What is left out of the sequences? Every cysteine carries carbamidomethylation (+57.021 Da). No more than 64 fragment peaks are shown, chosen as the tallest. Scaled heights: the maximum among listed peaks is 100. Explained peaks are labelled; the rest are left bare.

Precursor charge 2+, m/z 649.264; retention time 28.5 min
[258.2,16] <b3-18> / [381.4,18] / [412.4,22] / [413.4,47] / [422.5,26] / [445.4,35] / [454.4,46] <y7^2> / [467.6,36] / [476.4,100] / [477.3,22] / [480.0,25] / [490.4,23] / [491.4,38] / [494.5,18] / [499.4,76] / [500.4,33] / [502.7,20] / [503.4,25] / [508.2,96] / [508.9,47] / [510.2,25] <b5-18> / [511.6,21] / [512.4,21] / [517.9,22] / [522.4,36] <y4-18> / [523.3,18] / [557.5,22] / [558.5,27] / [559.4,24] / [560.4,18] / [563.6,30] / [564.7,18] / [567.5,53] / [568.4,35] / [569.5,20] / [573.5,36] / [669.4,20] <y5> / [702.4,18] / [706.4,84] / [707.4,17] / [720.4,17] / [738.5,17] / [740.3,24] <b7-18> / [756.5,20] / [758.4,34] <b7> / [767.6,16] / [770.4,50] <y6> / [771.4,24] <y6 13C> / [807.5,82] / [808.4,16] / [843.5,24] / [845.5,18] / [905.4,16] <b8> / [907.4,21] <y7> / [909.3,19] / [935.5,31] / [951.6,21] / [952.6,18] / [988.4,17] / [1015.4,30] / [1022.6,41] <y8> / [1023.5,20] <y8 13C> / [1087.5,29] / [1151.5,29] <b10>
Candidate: SMGDHTEM[Oxidation]M[Oxidation]VK - 98%
Mods: oxidation on M8 and oxidation on M9; Elemental formula: C50H84N14O20S3; Intensity explained: 20%; Bonds covered: 7 of 10; Protein: Acetyl-CoA acetyltransferase (B9G79_08785, A0A1Z3N869); Species: Bdellovibrio bacteriovorus; Observed mass: 1296.513 Da; Order not fixed by the main ion series: S1-G3, M9-V10

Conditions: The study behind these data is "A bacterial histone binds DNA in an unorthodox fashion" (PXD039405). Conditions of this sample: organism: Bdellovibrio bacteriovorus; material: cells; extract: sucrose gradient top fraction (soluble cytosolic proteins); method: LTQ Orbitrap Velos, CID, 120 min stepped gradient. Digestion: trypsin. Fragmented by CID. The fragment scans are low resolution (about ±0.5 m/z).